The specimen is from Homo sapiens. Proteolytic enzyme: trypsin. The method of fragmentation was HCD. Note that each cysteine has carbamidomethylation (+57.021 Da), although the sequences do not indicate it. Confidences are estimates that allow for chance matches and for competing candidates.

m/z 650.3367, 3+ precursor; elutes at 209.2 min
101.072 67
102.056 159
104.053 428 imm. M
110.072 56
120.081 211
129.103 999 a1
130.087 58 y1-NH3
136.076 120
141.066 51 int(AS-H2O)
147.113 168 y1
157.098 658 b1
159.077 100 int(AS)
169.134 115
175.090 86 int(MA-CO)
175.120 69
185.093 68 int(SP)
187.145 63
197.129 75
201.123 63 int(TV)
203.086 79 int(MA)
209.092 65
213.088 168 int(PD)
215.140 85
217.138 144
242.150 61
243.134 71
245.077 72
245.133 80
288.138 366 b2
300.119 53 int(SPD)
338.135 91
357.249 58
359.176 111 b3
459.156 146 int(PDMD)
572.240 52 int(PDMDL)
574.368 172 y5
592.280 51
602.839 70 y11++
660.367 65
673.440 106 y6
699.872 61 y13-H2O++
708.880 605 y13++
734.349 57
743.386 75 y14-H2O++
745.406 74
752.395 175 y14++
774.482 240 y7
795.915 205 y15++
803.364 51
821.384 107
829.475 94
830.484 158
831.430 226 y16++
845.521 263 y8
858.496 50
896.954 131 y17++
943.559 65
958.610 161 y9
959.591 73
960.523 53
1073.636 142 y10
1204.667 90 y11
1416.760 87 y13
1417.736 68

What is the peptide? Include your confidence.
[Carbamyl]-IMASSPDMDLATVSALRK
Estimated confidence: 0.99
Not ruled out: none in contention

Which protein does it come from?
Pyrroline-5-carboxylate reductase 1, mitochondrial (PYCR1, P32322), residues 30 to 47.

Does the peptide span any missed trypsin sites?
Yes, 1: after R17.